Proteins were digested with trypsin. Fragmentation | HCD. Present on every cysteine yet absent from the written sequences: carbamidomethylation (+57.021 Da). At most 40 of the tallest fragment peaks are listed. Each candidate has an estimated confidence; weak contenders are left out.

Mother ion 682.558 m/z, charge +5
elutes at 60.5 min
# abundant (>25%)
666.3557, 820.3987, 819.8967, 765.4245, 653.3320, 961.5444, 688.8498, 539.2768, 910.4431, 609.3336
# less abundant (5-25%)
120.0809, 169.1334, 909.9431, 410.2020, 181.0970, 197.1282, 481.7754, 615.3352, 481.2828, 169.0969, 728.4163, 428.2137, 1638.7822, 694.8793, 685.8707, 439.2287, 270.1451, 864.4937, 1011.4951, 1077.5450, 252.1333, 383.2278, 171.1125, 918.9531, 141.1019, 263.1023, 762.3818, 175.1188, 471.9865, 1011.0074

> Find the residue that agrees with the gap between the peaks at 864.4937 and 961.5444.
The residue mass of proline (P) is 97.0528, which matches the gap of 97.0507.

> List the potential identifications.
* (-17.03)-QRPIHLSFDIDAFDPTLAPATGTPVVGGLTYR, very high

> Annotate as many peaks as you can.
120.0809: Imm-F | 141.1019: AP-CO internal | 169.0969: AP internal | 169.1334: PV-CO internal | 171.1125: GL internal | 175.1188: y1 | 197.1282: PV internal | 252.1333: PAT-H2O internal | 263.1023: FD internal | 270.1451: PAT internal | 383.2278: PTLA internal | 428.2137: PATGT internal | 439.2287: y3 | 539.2768: b9(2+) | 609.3336: y5 | 615.3352: b5 | 653.3320: b11(2+) | 666.3557: y6 | 685.8707: y14-H2O(2+) | 688.8498: b12(2+) | 694.8793: y14(2+) | 728.4163: b6 | 762.3818: b13(2+) | 765.4245: y7 | 819.8967: b14(2+) | 820.3987: b14(2+) M+1 | 864.4937: y8 | 909.9431: b16-H2O(2+) | 910.4431: b16-H2O(2+) M+1 | 918.9531: b16(2+) | 961.5444: y9 | 1011.0074: b18(2+) | 1077.5450: b9 | 1638.7822: b14

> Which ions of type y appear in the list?
y1, y3, y5, y6, y7, y8, y9 and y14.

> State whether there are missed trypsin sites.
No missed sites.

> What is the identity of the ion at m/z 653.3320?
That's b11(2+) at m/z 653.3320, in other words the first 11 residues (QRPIHLSFDID), charge 2+.